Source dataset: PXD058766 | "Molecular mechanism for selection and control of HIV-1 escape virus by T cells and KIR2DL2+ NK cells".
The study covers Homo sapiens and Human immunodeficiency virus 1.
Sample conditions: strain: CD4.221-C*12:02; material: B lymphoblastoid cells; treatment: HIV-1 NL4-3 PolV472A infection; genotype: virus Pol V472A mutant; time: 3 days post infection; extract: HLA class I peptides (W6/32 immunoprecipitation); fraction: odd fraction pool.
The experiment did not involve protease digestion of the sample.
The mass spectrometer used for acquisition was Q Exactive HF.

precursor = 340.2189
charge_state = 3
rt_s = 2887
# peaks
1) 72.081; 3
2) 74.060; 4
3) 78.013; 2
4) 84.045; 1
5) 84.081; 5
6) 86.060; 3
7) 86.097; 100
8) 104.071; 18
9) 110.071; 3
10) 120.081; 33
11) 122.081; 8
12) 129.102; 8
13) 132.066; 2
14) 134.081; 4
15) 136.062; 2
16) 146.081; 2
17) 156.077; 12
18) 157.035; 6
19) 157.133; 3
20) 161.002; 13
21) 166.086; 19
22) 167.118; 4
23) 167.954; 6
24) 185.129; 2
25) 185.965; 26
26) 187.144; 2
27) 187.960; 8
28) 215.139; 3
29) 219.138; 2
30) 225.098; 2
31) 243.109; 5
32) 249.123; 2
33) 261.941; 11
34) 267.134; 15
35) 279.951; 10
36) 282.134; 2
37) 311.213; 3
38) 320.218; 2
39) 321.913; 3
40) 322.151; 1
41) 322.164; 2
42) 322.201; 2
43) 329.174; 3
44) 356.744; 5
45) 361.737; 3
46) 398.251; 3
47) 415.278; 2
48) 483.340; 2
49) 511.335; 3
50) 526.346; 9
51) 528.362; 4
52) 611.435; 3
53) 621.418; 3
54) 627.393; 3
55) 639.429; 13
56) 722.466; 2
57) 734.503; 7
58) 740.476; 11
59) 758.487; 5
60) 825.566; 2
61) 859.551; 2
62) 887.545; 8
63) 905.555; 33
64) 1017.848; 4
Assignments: imm(L/I) (86.10), y8 (905.56), imm(F) (120.08), y1 (166.09), y2 (267.13), b6 (639.43), y8-H2O (887.55), b7-H2O (734.50), imm(K-NH3) (84.08), b2-H2O (167.12), imm(T) (74.06), b6-H2O (621.42), a6 (611.44), LT internal (215.14), b6-H2O^2+ (311.21), b4 (398.25), b5 (511.34), a2 (157.13), LT-CO internal (187.14), y2-H2O (249.12), b2 (185.13), a5 (483.34), b6^2+ (320.22)
Match: LARGLKLTF
ID confidence: 0.99
Precursor mass error: +1.3 ppm
Explained intensity: 55%
Bond coverage: 7 of 8
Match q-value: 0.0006
Taxon: Homo sapiens
Observed mass: 1017.635 Da